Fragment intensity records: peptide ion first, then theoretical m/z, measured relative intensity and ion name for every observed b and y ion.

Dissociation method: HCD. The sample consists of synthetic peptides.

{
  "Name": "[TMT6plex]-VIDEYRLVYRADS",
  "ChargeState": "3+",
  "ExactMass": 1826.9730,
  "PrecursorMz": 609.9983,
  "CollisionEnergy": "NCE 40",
  "mzs": [106.050, 221.077, 329.239, 442.323, 448.215, 490.270, 503.282, 557.350, 559.824, 571.801, 609.358, 611.278, 636.323, 686.392, 690.890, 693.836, 710.347, 750.378, 823.431, 849.456],
  "intensities": [70, 60, 330, 170, 40, 20, 230, 999, 70, 509, 220, 180, 370, 500, 120, 30, 210, 80, 280, 40],
  "ion": ["y1", "y2", "b1", "b2", "y4", "y8²⁺", "b6²⁺", "b3", "b7²⁺", "y9²⁺", "b8²⁺", "y5", "y10²⁺", "b4", "b9²⁺", "y11²⁺", "y6", "y12²⁺", "y7", "b5"]
}

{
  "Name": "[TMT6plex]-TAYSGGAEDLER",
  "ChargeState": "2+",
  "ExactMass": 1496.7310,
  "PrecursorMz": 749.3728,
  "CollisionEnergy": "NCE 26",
  "mzs": [175.119, 304.162, 331.218, 402.255, 417.246, 532.273, 565.318, 652.350, 661.315, 709.372, 732.352, 766.393, 789.374, 837.430, 846.395, 933.427, 966.473, 1081.500, 1096.491, 1167.528, 1194.584, 1323.627],
  "intensities": [539, 30, 270, 230, 999, 230, 230, 140, 10, 70, 20, 70, 50, 90, 120, 200, 200, 749, 170, 210, 90, 270],
  "ion": ["y1", "y2", "b1", "b2", "y3", "y4", "b3", "b4", "y5", "b5", "y6", "b6", "y7", "b7", "y8", "y9", "b8", "b9", "y10", "y11", "b10", "b11"]
}

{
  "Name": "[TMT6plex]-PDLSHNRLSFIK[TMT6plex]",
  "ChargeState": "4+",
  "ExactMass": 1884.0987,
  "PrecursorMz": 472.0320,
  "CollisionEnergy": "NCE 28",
  "mzs": [245.184, 318.718, 350.528, 376.276, 388.223, 390.216, 415.254, 417.233, 442.250, 444.265, 447.238, 466.256, 481.959, 489.360, 496.826, 503.951, 525.288, 553.848, 555.334, 581.830, 622.377, 625.346, 636.428, 642.366, 665.893, 698.880, 723.460],
  "intensities": [30, 20, 50, 999, 50, 60, 380, 240, 639, 190, 20, 250, 340, 340, 50, 80, 40, 519, 240, 20, 460, 260, 50, 180, 180, 480, 30],
  "ion": ["y2²⁺", "y3²⁺", "b7³⁺", "y1", "b8³⁺", "b5²⁺", "y8³⁺", "b9³⁺", "b2", "y9³⁺", "b6²⁺", "b10³⁺", "y10³⁺", "y2", "y6²⁺", "b11³⁺", "b7²⁺", "y7²⁺", "b3", "b8²⁺", "y8²⁺", "b9²⁺", "y3", "b4", "y9²⁺", "b10²⁺", "y4"]
}

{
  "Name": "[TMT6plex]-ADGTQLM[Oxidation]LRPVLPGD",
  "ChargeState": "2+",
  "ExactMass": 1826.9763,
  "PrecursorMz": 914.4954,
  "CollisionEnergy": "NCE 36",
  "mzs": [288.119, 301.207, 401.203, 416.234, 473.256, 574.303, 597.324, 616.337, 702.362, 714.398, 753.425, 770.940, 815.446, 866.509, 962.481, 1075.566, 1126.629, 1412.757],
  "intensities": [699, 320, 140, 999, 100, 180, 80, 120, 400, 80, 110, 120, 340, 130, 80, 20, 30, 60],
  "ion": ["y3", "b1", "y4", "b2", "b3", "b4", "y6", "b9²⁺", "b5", "b11²⁺", "y7", "b12²⁺", "b6", "y8", "b7", "b8", "y10", "y13"]
}

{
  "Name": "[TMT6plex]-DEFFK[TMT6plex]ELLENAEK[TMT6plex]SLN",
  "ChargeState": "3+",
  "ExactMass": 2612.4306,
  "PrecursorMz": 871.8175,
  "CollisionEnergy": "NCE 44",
  "mzs": [133.061, 345.197, 474.240, 563.321, 621.308, 627.842, 684.384, 690.435, 740.926, 768.377, 805.448, 819.477, 862.469, 890.514, 897.988, 962.509, 1004.557, 1125.635, 1133.600, 1246.684, 1254.677, 1367.761, 1480.845, 1723.931],
  "intensities": [70, 999, 899, 280, 589, 909, 509, 150, 310, 370, 220, 70, 210, 100, 90, 90, 90, 90, 50, 40, 140, 60, 40, 30],
  "ion": ["y1", "b1", "b2", "b5²⁺", "b3", "b6²⁺", "b7²⁺", "y4", "b8²⁺", "b4", "b9²⁺", "y5", "b10²⁺", "y6", "b11²⁺", "b12²⁺", "y7", "b5", "y8", "y9", "b6", "b7", "b8", "b10"]
}

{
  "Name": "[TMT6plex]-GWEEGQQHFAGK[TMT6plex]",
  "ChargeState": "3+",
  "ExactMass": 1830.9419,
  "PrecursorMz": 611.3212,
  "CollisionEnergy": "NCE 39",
  "mzs": [287.192, 376.276, 394.734, 433.297, 473.271, 504.334, 551.304, 591.281, 602.314, 651.403, 664.815, 700.333, 731.356, 788.378, 788.462, 916.436, 1044.495, 1101.600],
  "intensities": [60, 110, 120, 509, 100, 999, 20, 160, 320, 779, 50, 20, 310, 130, 90, 360, 350, 10],
  "ion": ["b1", "y1", "y5²⁺", "y2", "b2", "y3", "y8²⁺", "b8²⁺", "b3", "y4", "b9²⁺", "b10²⁺", "b4", "b5", "y5", "b6", "b7", "y8"]
}

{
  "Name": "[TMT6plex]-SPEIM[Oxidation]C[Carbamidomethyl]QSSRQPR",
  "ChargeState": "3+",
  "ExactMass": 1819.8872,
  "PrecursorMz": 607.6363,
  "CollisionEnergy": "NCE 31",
  "mzs": [175.119, 272.172, 317.202, 400.230, 429.731, 509.746, 543.298, 639.806, 656.382, 711.339, 752.853, 775.369, 803.417, 823.895],
  "intensities": [322, 306, 500, 177, 97, 97, 999, 419, 870, 193, 435, 322, 290, 210],
  "ion": ["y1", "y2", "b1", "y3", "y7²⁺", "y8²⁺", "b3", "y10²⁺", "b4", "b10²⁺", "y12²⁺", "b11²⁺", "b5", "b12²⁺"]
}

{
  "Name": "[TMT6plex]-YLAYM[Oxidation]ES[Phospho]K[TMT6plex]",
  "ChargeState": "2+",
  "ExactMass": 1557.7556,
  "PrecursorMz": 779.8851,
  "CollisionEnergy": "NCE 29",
  "mzs": [376.276, 393.234, 506.318, 543.274, 577.355, 672.317, 740.418, 819.352, 887.453, 982.415, 1016.496, 1053.453, 1166.537],
  "intensities": [470, 519, 420, 60, 450, 20, 999, 30, 50, 30, 60, 40, 30],
  "ion": ["y1", "b1", "b2", "y2", "b3", "y3", "b4", "y4", "b5", "y5", "b6", "y6", "y7"]
}

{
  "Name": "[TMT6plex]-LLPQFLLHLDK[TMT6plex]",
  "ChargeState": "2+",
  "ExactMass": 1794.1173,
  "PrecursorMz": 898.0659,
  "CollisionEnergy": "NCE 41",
  "mzs": [343.254, 376.276, 456.338, 553.391, 604.387, 670.400, 681.450, 741.446, 828.518, 854.530, 941.602, 967.614, 1054.686, 1114.682, 1191.745, 1304.829, 1339.794, 1452.878],
  "intensities": [999, 759, 519, 20, 460, 20, 120, 310, 140, 120, 140, 50, 70, 40, 30, 10, 100, 10],
  "ion": ["b1", "y1", "b2", "b3", "y3", "y9²⁺", "b4", "y4", "b5", "y5", "b6", "y6", "b7", "y7", "b8", "b9", "y9", "y10"]
}

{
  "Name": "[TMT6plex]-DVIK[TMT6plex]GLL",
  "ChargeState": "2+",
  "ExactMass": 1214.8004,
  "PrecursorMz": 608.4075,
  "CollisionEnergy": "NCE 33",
  "mzs": [245.186, 345.197, 444.266, 457.807, 486.318, 542.860, 557.350, 659.465, 772.549, 871.618],
  "intensities": [60, 440, 220, 430, 290, 999, 230, 230, 210, 160],
  "ion": ["y2", "b1", "b2", "b4²⁺", "b5²⁺", "b6²⁺", "b3", "y4", "y5", "y6"]
}

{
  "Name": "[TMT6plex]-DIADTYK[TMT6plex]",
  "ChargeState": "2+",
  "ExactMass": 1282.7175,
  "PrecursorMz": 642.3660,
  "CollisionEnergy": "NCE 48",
  "mzs": [345.197, 376.276, 458.281, 529.318, 539.339, 640.387, 644.345, 745.393, 755.414, 826.451, 939.535],
  "intensities": [999, 190, 180, 90, 70, 80, 270, 30, 20, 10, 10],
  "ion": ["b1", "y1", "b2", "b3", "y2", "y3", "b4", "b5", "y4", "y5", "y6"]
}

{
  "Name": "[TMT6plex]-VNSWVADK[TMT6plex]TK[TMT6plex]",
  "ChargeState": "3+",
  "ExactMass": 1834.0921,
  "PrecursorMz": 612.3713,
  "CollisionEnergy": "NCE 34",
  "mzs": [329.239, 376.276, 417.794, 443.282, 475.308, 477.323, 510.826, 530.314, 560.361, 653.400, 679.895, 696.916, 716.393, 730.419, 753.938, 815.461, 834.581, 886.498, 1001.525, 1020.645],
  "intensities": [256, 163, 999, 93, 93, 93, 139, 93, 93, 93, 46, 163, 116, 70, 256, 93, 46, 46, 186, 46],
  "ion": ["b1", "y1", "y3²⁺", "b2", "y4²⁺", "y2", "y5²⁺", "b3", "y6²⁺", "y7²⁺", "b8²⁺", "y8²⁺", "b4", "b9²⁺", "y9²⁺", "b5", "y3", "b6", "b7", "y5"]
}

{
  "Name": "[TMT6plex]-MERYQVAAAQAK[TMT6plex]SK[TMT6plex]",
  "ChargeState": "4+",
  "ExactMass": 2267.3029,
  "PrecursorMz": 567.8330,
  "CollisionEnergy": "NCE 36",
  "mzs": [323.681, 376.276, 410.786, 446.305, 463.308, 469.242, 510.334, 518.776, 545.853, 554.295, 581.371, 589.813, 616.890, 666.424, 689.361],
  "intensities": [166, 999, 166, 166, 333, 500, 333, 166, 500, 333, 833, 333, 833, 500, 166],
  "ion": ["b3²⁺", "y1", "y3²⁺", "y4²⁺", "y2", "b5²⁺", "y5²⁺", "b6²⁺", "y6²⁺", "b7²⁺", "y7²⁺", "b8²⁺", "y8²⁺", "y9²⁺", "b10²⁺"]
}